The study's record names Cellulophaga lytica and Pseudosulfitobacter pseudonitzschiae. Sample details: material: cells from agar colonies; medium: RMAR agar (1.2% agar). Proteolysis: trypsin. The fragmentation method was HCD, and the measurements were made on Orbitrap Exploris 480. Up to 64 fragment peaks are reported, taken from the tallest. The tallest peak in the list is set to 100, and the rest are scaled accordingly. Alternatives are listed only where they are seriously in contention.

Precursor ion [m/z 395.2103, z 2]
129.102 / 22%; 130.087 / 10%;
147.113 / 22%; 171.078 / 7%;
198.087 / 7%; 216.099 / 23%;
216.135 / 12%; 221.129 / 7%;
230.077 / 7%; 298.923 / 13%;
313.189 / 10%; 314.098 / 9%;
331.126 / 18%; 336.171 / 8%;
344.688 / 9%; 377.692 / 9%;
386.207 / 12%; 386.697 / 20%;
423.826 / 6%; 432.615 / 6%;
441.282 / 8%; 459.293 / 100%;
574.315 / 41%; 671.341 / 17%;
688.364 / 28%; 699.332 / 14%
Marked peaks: 147.113 is y1 | 459.293 is y4 | 574.315 is y5 | 688.364 is y6 | 344.688 is y6 2+ | 216.099 is b2 | 331.126 is b3 | 129.102 is y1-H2O | 130.087 is y1-NH3 | 441.282 is y4-H2O | 671.341 is y6-NH3 | 336.171 is y6-NH3 2+ | 198.087 is b2-H2O | 314.098 is b3-NH3 | 386.207 is prec-H2O 2+ | 386.697 is prec-NH3 2+ | 216.135 is int(SK) | 230.077 is int(ND) | 313.189 is int(PSK)
Proposed peptides: {"TNDPSKK": "98%"}
Mods: none; Elemental formula: C32H56N10O13; Error: +4.1 ppm; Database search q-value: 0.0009; From protein: fumarylacetoacetase (Celly_2655, F0R9X7); Protein positions: 5-11; Species: Cellulophaga lytica